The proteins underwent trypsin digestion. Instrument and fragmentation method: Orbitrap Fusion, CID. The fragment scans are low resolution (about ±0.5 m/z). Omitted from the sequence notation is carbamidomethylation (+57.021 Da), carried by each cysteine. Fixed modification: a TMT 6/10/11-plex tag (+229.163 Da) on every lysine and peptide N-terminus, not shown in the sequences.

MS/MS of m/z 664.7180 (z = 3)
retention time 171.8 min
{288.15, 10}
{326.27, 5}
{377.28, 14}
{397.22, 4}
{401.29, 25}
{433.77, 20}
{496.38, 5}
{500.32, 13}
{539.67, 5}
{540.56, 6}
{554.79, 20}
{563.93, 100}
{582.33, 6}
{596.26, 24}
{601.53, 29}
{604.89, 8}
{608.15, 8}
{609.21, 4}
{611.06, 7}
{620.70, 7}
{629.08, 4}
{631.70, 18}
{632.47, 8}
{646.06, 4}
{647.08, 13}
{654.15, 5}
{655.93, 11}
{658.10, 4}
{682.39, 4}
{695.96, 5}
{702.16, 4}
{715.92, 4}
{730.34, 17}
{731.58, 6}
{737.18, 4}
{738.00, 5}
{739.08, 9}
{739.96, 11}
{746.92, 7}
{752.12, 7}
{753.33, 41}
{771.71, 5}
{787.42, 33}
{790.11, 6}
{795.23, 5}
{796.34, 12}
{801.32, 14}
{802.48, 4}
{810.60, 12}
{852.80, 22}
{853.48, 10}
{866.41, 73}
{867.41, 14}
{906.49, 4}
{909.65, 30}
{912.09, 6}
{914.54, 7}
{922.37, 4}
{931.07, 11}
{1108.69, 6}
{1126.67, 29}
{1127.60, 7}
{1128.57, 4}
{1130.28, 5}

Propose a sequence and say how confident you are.
  AYFAALPDIAETVLLR (almost certain)

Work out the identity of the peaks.
y2 +LR 288.15, y3 +L 401.29, y4 +V 500.32, y5 +T 601.53, y6 +E 730.34, y7 +A 801.32, y8 +I 914.54, y10 +PD 1126.67, y10++ 563.93, y12++ +AL 655.93, b5 753.33, b5++ 377.28, b6 +L 866.41, b6++ 433.77, b9++ +PDI 596.26, b10++ +A 631.70, b12++ +ET 746.92, b13++ +V 796.34, b14++ +L 852.80, b15++ +L 909.65, y10-H2O++ 554.79, y12-H2O++ 647.08, b13-H2O++ 787.42, y7 isotope 802.48, b6 isotope 867.41, y10 isotope 1127.60

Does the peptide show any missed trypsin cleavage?
No.

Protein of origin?
Methyltransferase FkbM domain-containing protein (PAPYR_5909, A0ABQ8ULJ6), residues 1260 to 1275.

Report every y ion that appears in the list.
y2, y3, y4, y5, y6, y7, y8, y10 and y12.

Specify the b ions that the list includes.
b5, b6, b9, b10, b12, b13, b14 and b15.